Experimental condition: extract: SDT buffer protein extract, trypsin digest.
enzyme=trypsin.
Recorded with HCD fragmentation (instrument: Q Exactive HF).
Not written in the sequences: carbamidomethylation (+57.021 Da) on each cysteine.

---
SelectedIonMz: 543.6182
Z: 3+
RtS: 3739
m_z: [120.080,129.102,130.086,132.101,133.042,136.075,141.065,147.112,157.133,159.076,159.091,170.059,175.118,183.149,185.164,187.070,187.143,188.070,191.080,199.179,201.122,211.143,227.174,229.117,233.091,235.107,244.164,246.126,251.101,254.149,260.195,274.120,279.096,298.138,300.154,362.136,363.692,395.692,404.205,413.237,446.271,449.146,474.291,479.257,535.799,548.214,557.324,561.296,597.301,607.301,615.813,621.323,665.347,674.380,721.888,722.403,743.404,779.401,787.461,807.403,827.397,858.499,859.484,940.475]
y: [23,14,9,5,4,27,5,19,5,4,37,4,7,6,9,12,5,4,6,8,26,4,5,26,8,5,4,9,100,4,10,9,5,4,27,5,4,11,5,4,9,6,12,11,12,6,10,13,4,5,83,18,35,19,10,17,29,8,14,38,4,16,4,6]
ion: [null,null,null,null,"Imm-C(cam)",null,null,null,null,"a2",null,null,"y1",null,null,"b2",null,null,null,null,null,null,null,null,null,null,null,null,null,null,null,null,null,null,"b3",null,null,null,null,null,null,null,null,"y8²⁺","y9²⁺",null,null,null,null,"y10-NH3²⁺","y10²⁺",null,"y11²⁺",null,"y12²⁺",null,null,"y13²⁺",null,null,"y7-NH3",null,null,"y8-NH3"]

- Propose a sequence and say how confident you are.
  ADLVCLLEEASRPR [0.99]